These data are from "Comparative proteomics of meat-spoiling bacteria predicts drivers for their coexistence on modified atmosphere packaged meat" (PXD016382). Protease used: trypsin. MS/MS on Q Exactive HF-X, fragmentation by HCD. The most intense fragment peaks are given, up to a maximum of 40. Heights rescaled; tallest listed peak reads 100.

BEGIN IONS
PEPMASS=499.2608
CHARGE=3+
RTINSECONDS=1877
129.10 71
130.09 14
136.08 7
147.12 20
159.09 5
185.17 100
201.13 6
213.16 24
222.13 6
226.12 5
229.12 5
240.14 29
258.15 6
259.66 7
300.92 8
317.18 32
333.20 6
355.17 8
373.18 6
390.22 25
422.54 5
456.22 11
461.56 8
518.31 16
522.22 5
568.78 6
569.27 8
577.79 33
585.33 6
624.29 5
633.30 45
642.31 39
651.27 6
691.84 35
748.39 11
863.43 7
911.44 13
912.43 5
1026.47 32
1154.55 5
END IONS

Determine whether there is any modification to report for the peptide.
No modifications to list.

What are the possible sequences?
LVEKDYDDKGWK [high]

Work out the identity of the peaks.
129.10 → y1-H2O
130.09 → y1-NH3
136.08 → imm Y
147.12 → y1
159.09 → imm W
185.17 → a2
201.13 → VE-CO internal
213.16 → b2
229.12 → VE internal
240.14 → EK-H2O internal
258.15 → EK internal
259.66 → y4++
317.18 → y5++
333.20 → y2
355.17 → EKD-H2O internal
373.18 → EKD internal
390.22 → y3
456.22 → y7++
461.56 → y11+++
518.31 → y4
568.78 → y9-H2O++
569.27 → y9-NH3++
577.79 → y9++
585.33 → b5
633.30 → y10-H2O++
642.31 → y10++
691.84 → y11++
748.39 → precursor++
863.43 → b7
911.44 → y7
1026.47 → y8
1154.55 → y9